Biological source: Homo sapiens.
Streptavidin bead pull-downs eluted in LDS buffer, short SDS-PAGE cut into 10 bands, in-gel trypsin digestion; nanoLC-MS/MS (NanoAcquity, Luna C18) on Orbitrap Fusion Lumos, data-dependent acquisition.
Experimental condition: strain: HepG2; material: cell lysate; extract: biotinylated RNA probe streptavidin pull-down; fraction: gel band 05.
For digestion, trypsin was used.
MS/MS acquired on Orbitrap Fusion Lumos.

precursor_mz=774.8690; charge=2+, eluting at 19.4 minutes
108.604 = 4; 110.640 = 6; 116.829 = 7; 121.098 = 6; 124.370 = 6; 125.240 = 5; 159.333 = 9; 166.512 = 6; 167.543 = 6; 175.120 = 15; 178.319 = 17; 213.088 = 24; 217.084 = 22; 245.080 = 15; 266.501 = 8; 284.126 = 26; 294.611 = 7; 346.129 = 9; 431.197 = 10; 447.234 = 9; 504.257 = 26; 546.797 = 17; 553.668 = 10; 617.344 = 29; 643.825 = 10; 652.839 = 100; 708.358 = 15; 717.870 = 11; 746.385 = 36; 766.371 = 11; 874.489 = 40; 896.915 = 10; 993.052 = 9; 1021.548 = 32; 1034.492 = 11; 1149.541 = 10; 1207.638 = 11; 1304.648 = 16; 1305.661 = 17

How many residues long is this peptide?
The peptide has 14 residues.

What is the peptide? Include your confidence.
DEPDAFKELGTGNR
How sure: confident
Other contenders: none

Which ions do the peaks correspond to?
  175.120 y1+
  213.088 internal-PD
  217.084 a2+
  245.080 b2+
  284.126 internal-PDA
  431.197 internal-PDAF
  447.234 y4+
  504.257 y5+
  546.797 y10++
  617.344 y6+
  652.839 y12++
  708.358 y13-H2O++
  746.385 y7+
  874.489 y8+
  1021.548 y9+